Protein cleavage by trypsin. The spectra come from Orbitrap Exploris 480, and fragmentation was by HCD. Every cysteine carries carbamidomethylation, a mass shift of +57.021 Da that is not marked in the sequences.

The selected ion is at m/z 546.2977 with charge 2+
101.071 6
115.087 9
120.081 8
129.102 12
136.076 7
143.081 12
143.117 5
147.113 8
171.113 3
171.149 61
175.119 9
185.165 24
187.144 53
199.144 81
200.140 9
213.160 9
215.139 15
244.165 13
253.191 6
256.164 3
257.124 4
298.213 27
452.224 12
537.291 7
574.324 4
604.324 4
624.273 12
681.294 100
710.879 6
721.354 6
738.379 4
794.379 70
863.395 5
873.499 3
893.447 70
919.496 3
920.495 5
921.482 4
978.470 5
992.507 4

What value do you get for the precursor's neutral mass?
With 1.00728 as the proton mass, (m/z − 1.00728) × 2 = 1090.581 Da.

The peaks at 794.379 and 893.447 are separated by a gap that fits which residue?
The gap amounts to 99.068; the matching residue is valine (V) at residue mass 99.068.

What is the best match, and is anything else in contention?
- VVVIGGDNYR, firm

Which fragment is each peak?
175.12 y1 | 452.22 y3 | 624.27 y5 | 681.29 y6 | 794.38 y7 | 893.45 y8 | 992.51 y9 | 199.14 b2 | 298.21 b3 | 171.15 a2 | 537.29 precursor-H2O²⁺ | 143.12 int. IG-CO | 171.11 int. IG | 185.17 int. VI-CO | 213.16 int. VI | 136.08 immonium Y

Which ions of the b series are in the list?
b2 and b3.

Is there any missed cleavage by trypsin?
It has none.

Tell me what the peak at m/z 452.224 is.
It is y3 at m/z 452.224: the last 3 residues (NYR), charge 1+.